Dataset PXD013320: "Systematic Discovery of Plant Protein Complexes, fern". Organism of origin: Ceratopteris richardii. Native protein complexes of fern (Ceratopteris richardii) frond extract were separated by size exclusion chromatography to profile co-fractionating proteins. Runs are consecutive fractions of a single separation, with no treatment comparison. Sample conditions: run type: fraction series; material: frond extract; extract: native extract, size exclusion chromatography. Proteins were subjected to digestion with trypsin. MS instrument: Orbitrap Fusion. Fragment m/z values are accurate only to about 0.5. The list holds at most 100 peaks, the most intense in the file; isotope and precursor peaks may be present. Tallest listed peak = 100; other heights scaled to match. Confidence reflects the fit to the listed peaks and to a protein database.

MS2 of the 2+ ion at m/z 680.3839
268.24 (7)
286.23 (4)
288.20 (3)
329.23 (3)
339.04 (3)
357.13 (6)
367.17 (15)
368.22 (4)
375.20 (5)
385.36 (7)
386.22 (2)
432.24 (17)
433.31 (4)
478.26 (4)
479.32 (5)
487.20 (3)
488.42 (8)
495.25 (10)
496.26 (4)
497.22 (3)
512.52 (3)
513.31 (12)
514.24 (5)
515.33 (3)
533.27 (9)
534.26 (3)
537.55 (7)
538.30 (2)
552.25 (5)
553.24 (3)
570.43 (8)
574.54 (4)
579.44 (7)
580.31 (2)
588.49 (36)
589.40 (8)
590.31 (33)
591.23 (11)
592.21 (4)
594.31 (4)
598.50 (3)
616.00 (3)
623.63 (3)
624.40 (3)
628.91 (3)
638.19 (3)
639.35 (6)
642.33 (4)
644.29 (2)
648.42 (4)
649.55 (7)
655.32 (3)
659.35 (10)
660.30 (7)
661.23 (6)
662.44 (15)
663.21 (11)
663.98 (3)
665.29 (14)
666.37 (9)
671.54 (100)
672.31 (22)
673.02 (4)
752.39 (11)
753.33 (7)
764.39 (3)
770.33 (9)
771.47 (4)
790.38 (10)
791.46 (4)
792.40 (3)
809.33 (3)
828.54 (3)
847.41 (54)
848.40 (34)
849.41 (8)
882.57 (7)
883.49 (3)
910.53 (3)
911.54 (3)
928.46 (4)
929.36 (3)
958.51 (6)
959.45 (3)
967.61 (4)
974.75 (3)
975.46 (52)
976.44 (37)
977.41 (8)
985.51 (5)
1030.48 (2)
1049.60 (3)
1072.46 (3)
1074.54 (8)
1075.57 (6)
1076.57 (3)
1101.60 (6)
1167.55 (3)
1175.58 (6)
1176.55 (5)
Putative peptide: IATVQGLSGTGSLR (confidence 0.99)
Modified residues: none; Chemical formula: C57H102N18O20; Calculated mass: 1358.7518 Da; Mass error: +1.1 ppm; Protein: Aspartate aminotransferase (KP509_20G012700, A0A8T2SEZ2); Position in protein: 153-166; Measured neutral mass: 1358.753 Da; Residues whose order the peaks leave open: I1-A2, L7-S8, L13-R14
Ion assignments: y(2) = 288.20, y(3) = 375.20, y(4) = 432.24, y(5) = 533.27, y(6) = 590.31, y(8) = 790.38, y(9) = 847.41, y(10) = 975.46, y(10)^2+ = 488.42, y(11) = 1074.54, y(12) = 1175.58, y(12)^2+ = 588.49, b(3) = 286.23, b(5) = 513.31, b(8) = 770.33, b(10) = 928.46, b(11) = 985.51, b(12) = 1072.46, y(7)-H2O = 659.35, b(4)-H2O = 367.17, b(5)-H2O = 495.25, b(6)-H2O = 552.25, b(7)-H2O = 665.29, b(8)-H2O = 752.39, b(9)-H2O = 809.33, b(10)-H2O = 910.53, b(10)-NH3 = 911.54, b(13)-H2O = 1167.55, precursor-H2O^2+ = 671.54, y(4) isotope = 433.31, b(5) isotope = 514.24, y(5) isotope = 534.26, y(6) isotope = 591.23, b(8) isotope = 771.47, y(8) isotope = 791.46, y(9) isotope = 848.40, y(10) isotope = 976.44, y(11) isotope = 1075.57, y(12) isotope = 1176.55